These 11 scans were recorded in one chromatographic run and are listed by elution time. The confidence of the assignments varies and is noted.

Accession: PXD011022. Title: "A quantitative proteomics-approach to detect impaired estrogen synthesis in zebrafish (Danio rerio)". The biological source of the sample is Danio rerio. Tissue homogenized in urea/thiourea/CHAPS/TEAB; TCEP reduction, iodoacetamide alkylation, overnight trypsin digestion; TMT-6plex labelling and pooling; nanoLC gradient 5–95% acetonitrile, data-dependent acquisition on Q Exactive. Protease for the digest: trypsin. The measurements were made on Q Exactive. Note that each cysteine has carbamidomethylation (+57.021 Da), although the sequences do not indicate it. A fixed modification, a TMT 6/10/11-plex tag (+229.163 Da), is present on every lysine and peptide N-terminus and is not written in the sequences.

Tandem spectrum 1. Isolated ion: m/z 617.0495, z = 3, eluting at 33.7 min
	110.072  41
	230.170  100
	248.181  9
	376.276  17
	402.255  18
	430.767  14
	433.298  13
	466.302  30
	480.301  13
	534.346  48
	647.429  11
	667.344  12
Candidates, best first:
- TKDGVLEITGK with an M+1 precursor (99%)
Peak annotations: whole tag = 230.170; y_3 = 534.346; b_3 2+ = 402.255; y_1 = 376.276; b_4 2+ = 430.767; b_5 2+ = 480.301; y_2 = 433.298; y_4 = 647.429

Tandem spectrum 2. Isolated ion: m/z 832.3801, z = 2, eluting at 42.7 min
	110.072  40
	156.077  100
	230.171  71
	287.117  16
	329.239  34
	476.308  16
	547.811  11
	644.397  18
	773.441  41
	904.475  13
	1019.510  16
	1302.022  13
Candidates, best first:
- VFPAEMDQTEMH (99%)
Peak annotations: y_1 = 156.077; whole tag = 230.171; b_5 = 773.441; Imm-H = 110.072; b_1 = 329.239; b_4 = 644.397; b_7 = 1019.510; b_2 = 476.308; y_2 = 287.117; b_6 = 904.475

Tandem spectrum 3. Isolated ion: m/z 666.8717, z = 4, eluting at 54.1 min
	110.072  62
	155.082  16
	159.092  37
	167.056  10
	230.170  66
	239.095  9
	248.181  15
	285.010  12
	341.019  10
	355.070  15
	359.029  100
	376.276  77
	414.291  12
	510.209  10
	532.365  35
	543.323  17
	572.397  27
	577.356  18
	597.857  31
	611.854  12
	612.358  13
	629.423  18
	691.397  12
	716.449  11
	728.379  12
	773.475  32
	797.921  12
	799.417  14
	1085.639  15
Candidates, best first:
- KTYFSHWADLSPGSGPVK (90%)
Peak annotations: y_1 = 376.276; whole tag = 230.170; Imm-H = 110.072; Imm-W = 159.092; y_6 = 773.475; y_3 = 572.397; y_4 = 629.423; b_5 2+ = 543.323; int. PG = 155.082; b_5 = 1085.639; b_6 2+ isotope = 612.358; b_9 2+ = 797.921; b_6 2+ = 611.854; y_5 = 716.449; int. HWAD = 510.209

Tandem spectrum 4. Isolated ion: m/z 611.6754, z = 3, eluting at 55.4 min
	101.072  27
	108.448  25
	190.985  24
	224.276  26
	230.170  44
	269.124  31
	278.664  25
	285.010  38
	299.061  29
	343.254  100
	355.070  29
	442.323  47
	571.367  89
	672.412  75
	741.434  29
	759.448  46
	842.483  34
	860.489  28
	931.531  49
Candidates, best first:
- LVETSTASGAQGTAVLV (90%)
Peak annotations: b_1 = 343.254; b_3 = 571.367; b_4 = 672.412; b_7 = 931.531; b_2 = 442.323; b_5 = 759.448; whole tag = 230.170; b_6-H2O = 842.483; b_5-H2O = 741.434; b_6 = 860.489; Imm-Q = 101.072

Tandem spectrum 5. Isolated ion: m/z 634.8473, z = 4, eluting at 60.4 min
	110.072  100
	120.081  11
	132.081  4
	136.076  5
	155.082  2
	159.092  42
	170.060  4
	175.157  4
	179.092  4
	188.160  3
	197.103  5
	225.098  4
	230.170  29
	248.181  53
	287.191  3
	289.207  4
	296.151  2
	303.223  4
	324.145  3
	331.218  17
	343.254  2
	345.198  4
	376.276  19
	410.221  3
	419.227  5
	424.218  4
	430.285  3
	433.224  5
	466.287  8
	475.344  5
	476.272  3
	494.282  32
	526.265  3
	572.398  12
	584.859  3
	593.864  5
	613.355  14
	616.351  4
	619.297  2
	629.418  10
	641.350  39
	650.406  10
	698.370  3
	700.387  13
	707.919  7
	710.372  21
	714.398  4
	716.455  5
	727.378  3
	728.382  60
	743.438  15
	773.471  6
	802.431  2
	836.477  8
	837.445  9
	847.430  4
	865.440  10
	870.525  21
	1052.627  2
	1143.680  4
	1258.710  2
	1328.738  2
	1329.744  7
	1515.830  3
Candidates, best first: no reliable match

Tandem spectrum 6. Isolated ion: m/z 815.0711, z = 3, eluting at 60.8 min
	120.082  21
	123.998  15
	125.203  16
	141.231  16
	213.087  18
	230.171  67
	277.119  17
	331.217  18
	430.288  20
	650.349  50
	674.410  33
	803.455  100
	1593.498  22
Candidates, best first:
- TVIMEPDSMGQFEVNCK (90%)
Peak annotations: b_5 = 803.455; whole tag = 230.171; y_3 = 650.349; b_4 = 674.410; Imm-F = 120.082; b_2 = 430.288; int. PD = 213.087; b_1 = 331.217; int. FE = 277.119

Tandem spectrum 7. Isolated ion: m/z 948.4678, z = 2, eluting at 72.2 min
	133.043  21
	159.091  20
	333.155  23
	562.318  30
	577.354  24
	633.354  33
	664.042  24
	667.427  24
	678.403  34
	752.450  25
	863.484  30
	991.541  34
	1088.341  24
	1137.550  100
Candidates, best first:
- LSFTGQQINEAACDL (90%)
Peak annotations: b_4 = 678.403; b_7 = 991.541; b_6 = 863.484; b_3 = 577.354; Imm-C(cam) = 133.043

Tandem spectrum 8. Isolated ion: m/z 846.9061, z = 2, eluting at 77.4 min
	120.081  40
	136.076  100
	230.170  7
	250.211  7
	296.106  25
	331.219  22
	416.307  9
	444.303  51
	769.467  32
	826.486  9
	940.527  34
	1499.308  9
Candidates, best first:
- TIPIDGNYFCYT (90%)
Peak annotations: Imm-Y = 136.076; b_2 = 444.303; Imm-F = 120.081; b_7 = 940.527; b_5 = 769.467; b_1 = 331.219; b_6 = 826.486; a_2 = 416.307; whole tag = 230.170

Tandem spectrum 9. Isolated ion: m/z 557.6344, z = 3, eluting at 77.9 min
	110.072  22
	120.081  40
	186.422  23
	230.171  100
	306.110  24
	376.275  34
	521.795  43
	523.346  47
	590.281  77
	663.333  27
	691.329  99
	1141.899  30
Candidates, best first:
- DMNTLVEDFK with an M+1 precursor (75%)
- another sequence or form (25%)
Peak annotations: whole tag = 230.171; b_4 = 691.329; b_3 = 590.281; y_2 = 523.346; Imm-F = 120.081; y_1 = 376.275; a_4 = 663.333

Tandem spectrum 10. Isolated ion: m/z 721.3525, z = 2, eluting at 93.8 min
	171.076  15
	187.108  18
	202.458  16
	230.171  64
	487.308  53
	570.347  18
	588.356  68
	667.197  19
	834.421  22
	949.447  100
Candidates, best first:
- SGLTMDDIDVF (85%)
- another sequence or form (15%)
Peak annotations: b_7 = 949.447; b_4 = 588.356; whole tag = 230.171; b_3 = 487.308; b_6 = 834.421; b_4-H2O = 570.347

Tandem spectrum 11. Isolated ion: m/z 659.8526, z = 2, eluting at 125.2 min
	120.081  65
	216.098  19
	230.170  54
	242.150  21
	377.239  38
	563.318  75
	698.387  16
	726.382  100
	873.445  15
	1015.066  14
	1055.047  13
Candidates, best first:
- FWYFVSQL (98%)
Peak annotations: b_3 = 726.382; b_2 = 563.318; Imm-F = 120.081; whole tag = 230.170; b_1 = 377.239; y_2-H2O = 242.150; int. SQ = 216.098; a_3 = 698.387; b_4 = 873.445